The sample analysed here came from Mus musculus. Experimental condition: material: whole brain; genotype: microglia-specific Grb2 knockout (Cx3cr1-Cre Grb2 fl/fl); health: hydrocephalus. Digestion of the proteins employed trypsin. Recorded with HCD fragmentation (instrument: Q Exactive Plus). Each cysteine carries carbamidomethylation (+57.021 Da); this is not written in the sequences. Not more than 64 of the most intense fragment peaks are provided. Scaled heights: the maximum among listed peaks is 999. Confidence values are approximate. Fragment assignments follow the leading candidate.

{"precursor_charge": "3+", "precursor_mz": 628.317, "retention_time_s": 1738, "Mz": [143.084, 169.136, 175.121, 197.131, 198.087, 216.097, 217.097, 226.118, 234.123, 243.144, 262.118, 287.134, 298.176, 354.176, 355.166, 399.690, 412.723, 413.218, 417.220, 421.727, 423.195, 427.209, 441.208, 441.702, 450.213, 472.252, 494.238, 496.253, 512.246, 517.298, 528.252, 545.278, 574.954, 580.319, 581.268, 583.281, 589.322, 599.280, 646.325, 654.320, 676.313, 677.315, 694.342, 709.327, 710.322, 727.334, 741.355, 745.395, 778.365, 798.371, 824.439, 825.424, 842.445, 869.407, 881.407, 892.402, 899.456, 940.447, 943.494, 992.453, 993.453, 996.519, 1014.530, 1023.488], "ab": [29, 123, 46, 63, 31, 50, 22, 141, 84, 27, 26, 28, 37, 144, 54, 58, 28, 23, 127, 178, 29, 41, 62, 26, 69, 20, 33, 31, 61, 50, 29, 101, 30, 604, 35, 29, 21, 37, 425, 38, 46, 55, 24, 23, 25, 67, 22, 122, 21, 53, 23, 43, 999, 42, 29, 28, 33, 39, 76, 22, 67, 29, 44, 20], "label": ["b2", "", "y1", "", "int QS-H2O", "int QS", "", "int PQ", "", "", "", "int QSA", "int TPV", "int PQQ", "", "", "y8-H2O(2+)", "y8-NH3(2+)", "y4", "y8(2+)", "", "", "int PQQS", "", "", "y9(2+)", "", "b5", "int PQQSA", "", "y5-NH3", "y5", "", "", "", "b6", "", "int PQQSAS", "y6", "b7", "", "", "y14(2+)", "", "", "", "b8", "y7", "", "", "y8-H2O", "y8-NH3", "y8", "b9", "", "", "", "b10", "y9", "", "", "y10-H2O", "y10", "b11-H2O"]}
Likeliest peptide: AAPQQSASQATPVTQGQGR [near certain, 99%]
Formula: C76H127N27O29
Theoretical neutral mass: 1881.9293 Da
Bond coverage: 13 of 18
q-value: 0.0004
Source protein: Synapsin-1 (Syn1, O88935)
Location: 513-531
Precursor neutral mass: 1881.929 Da
Peptide ends: one end was not made by the enzyme